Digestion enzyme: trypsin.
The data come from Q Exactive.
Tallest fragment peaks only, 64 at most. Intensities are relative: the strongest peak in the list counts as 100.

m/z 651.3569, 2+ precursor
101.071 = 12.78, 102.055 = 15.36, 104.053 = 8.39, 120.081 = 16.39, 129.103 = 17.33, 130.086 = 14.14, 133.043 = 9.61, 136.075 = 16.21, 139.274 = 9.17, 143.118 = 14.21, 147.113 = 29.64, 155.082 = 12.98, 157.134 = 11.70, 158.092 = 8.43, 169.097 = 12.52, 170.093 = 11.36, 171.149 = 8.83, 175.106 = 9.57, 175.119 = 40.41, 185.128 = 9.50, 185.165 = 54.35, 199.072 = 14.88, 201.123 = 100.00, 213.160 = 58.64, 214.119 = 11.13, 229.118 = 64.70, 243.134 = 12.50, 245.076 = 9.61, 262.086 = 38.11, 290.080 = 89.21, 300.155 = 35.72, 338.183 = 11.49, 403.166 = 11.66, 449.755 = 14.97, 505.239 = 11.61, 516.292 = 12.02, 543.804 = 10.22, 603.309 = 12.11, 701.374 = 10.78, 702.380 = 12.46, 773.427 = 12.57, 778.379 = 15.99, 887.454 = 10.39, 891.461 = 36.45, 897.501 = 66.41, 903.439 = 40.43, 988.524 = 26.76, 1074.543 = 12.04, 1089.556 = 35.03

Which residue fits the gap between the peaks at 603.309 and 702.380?
Taking the difference yields 99.071, in agreement with valine (V), residue mass 99.068.

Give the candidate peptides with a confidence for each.
IVTTNAVADLER - 99%

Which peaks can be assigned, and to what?
imm(E) 102.055, y1-NH3 158.092, y1 175.119, a2 185.165, b2 213.160, ADL internal 300.155, y5 603.309, y6 702.380, y8 887.454, y10 1089.556